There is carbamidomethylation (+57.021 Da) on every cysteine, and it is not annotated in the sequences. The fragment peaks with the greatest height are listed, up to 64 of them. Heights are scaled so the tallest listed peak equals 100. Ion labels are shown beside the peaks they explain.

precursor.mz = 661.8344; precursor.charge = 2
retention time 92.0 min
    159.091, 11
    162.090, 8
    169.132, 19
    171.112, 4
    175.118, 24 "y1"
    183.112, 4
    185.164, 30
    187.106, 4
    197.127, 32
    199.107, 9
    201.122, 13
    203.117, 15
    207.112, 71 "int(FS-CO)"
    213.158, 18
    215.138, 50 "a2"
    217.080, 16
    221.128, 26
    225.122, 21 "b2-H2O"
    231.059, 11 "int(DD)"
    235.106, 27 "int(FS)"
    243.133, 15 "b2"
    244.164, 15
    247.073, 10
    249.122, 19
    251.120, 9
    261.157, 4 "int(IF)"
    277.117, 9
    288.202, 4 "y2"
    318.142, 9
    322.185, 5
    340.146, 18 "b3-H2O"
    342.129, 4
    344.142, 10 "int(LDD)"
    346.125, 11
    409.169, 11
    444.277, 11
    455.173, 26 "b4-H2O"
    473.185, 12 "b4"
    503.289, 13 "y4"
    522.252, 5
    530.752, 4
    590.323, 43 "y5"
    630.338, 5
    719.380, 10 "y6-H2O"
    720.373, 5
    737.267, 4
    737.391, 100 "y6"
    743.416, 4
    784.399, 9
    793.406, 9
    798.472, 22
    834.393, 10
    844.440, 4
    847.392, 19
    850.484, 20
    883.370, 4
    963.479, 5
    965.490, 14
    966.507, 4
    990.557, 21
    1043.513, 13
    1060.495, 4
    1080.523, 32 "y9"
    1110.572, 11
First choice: ELDDIFSSQIR
Probability correct: 99%
Competing matches: none close
PTMs: none
Formula: C57H91N15O21
Calculated mass: 1321.6514 Da
Share of listed intensity explained: 49%
Precursor neutral mass: 1321.654 Da
Order not fixed by the main ion series: E1-L2, S8-Q9

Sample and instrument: Cleaved with trypsin. Instrument for these spectra: Q Exactive.